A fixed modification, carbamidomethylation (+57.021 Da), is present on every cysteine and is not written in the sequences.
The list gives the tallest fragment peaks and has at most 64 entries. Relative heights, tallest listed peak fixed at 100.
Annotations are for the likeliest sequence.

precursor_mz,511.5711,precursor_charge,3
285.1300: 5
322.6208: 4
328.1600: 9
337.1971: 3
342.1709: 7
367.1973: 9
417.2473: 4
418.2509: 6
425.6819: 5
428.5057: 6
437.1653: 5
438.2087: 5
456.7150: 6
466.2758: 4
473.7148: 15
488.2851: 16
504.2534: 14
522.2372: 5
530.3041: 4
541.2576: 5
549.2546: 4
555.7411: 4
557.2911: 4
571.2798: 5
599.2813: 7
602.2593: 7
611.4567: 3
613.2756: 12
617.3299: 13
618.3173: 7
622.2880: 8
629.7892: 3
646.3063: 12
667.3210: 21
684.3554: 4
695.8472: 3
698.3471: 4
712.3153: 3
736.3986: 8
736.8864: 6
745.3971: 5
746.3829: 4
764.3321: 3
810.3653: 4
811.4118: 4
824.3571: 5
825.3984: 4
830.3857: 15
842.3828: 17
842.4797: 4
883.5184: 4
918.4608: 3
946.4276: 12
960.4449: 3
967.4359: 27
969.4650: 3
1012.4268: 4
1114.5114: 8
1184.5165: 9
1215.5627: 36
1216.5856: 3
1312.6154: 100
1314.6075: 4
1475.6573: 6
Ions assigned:
mz,ion
367.1973,y3
438.2087,y10^3
504.2534,y4
549.2546,y8-17^2
599.2813,y9-18^2
667.3210,y5
830.3857,y6
967.4359,y7
1114.5114,y8
1215.5627,y9
1312.6154,y10
1475.6573,y11
Candidates:
* GYPTFHYYHYGK: firm, 99%
Elemental formula: C76H93N17O18
Share of listed intensity explained: 45%
Cleavages seen: 9 of 11
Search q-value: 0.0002
Stretches of unproven order: Y10-K12

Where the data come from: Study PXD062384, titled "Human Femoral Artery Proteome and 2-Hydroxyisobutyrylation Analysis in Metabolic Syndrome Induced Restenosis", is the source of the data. The biological source of the sample is Homo sapiens. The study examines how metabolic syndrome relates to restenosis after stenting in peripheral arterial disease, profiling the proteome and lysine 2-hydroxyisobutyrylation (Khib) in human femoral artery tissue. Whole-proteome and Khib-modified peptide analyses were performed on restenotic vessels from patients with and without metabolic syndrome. Protein digestion was performed with trypsin. Spectra from timsTOF Pro. Processing: isotope clusters collapsed and converted to charge 1; other peaks left as measured.